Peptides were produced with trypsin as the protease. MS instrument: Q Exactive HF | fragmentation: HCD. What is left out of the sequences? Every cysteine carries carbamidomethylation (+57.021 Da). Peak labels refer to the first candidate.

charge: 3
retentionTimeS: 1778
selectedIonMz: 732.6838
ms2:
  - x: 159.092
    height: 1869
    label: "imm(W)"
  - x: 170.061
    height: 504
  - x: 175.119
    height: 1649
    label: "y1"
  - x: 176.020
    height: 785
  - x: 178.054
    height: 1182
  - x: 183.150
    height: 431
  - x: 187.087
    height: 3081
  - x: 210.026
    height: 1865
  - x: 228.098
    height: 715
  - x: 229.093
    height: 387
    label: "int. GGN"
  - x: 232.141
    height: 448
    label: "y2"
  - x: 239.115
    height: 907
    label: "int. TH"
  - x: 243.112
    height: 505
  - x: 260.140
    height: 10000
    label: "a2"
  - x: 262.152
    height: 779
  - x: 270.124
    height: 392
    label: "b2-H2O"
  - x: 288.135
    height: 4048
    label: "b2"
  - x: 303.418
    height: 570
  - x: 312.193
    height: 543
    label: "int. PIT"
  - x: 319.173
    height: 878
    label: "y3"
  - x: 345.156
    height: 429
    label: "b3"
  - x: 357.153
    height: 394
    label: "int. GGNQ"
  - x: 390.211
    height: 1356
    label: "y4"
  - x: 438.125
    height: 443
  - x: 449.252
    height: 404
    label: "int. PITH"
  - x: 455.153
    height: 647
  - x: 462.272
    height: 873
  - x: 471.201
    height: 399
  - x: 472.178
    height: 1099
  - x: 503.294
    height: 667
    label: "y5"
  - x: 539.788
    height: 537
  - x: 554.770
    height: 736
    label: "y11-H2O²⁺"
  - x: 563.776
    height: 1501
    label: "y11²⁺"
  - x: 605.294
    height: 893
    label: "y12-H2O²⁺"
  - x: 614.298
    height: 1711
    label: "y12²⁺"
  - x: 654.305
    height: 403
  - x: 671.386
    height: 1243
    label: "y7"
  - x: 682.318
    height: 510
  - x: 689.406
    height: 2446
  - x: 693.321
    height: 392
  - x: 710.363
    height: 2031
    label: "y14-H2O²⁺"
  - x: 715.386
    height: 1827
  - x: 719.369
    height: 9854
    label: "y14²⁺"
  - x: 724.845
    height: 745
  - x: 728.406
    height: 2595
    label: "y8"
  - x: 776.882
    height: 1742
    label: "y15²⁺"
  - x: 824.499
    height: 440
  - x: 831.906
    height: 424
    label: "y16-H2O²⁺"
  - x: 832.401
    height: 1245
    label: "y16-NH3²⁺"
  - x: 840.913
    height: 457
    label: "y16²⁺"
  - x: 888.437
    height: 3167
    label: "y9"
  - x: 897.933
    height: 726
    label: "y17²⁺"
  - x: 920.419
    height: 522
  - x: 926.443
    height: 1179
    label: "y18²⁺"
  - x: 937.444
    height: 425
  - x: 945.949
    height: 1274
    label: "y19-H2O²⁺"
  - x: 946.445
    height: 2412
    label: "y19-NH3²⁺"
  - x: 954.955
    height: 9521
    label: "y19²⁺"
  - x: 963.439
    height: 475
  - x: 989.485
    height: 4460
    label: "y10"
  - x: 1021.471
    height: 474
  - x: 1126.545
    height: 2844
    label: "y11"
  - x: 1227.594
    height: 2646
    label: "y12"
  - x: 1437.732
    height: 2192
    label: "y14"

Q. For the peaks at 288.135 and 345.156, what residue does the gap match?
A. Spacing 57.021 -> glycine (G), residue mass 57.021.

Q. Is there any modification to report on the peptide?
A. No, none to report.

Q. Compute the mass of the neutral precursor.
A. 2195.030 Da, the result of (m/z minus 1.00728) times 3.

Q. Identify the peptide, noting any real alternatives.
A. TWGGNQDPITHTCGPALASGR 99%

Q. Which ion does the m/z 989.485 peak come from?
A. Peak at m/z 989.485, assigned y10: the last 10 residues (TCGPALASGR), charge 1+.